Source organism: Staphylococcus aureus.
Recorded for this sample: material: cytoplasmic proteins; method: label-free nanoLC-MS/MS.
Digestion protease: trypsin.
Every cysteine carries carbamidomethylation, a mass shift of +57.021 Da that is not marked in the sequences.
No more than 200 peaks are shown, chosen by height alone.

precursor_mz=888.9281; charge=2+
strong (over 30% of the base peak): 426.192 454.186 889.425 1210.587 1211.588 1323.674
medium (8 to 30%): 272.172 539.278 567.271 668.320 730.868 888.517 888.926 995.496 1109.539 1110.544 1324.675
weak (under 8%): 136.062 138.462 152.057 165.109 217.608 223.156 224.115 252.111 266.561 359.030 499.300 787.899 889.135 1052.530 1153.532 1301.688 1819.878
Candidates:
#1 AMNHITGGGFYENIPR | very strong, 99%
Formula: C78H117N23O23S
Monoisotopic mass: 1775.8413 Da
Share of listed intensity explained: 85%
Bond coverage: 9 of 15
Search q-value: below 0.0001
Protein: Phosphoribosylformylglycinamidine cyclo-ligase (purM, P67721)
Position in protein: 240-255
Taxon: Staphylococcus aureus
Measured neutral mass: 1775.842 Da
What each peak is:
224.115 → internal NH-CO
252.111 → internal NH
272.172 → y2
426.192 → a4
454.186 → b4
499.300 → y4
539.278 → a5
567.271 → b5
668.320 → b6
730.868 → y13++
787.899 → y14++
888.926 → parent++
889.425 → parent++ M+1
995.496 → y8
1052.530 → y9
1109.539 → y10
1110.544 → y10 M+1
1210.587 → y11
1211.588 → y11 M+1
1323.674 → y12
1324.675 → y12 M+1